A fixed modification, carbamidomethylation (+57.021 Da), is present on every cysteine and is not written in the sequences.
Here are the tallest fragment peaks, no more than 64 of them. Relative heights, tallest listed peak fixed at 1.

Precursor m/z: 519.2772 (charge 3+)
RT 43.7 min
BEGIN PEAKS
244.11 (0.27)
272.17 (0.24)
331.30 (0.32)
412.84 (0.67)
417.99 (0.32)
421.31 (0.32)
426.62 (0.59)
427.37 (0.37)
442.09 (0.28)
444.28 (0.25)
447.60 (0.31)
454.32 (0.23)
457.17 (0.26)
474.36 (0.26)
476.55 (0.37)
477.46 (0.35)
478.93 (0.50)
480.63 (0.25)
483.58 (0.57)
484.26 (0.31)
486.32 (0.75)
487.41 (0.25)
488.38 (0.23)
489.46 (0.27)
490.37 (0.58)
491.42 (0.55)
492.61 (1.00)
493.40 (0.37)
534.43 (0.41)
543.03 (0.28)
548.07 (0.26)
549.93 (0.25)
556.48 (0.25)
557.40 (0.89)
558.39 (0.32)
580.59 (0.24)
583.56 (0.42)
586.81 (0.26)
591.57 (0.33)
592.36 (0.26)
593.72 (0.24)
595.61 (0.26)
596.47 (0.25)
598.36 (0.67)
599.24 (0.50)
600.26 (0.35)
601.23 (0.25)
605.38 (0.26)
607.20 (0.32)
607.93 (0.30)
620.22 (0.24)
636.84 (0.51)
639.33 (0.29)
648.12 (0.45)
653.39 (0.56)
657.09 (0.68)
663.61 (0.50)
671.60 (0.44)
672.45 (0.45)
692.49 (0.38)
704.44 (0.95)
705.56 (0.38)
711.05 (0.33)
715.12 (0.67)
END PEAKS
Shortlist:
1. (fo)-VSKEQDHFLISPK 0.70
2. VS(fo)KEQDHFLISPK 0.15
3. other 0.15
Fragment ions for the first candidate:
* 244.11 = y2
* 331.30 = y3
* 421.31 = y7²⁺
* 426.62 = b7²⁺
* 444.28 = y4
* 454.32 = b4-H2O
* 478.93 = y8²⁺
* 543.03 = y9²⁺
* 557.40 = y5
* 558.39 = y5+i
* 657.09 = b11²⁺
* 671.60 = y11²⁺
* 704.44 = y6
* 715.12 = y12²⁺

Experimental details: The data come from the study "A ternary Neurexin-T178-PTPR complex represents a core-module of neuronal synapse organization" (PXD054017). Species listed for the study: Mus musculus and Rattus norvegicus. Conditions of this sample: material: brain membrane fraction; treatment: affinity purification with anti-RTN4R; method: Orbitrap Elite, CID top10. Enzyme: trypsin. Fragments were measured at unit resolution, so match them within 0.5 m/z.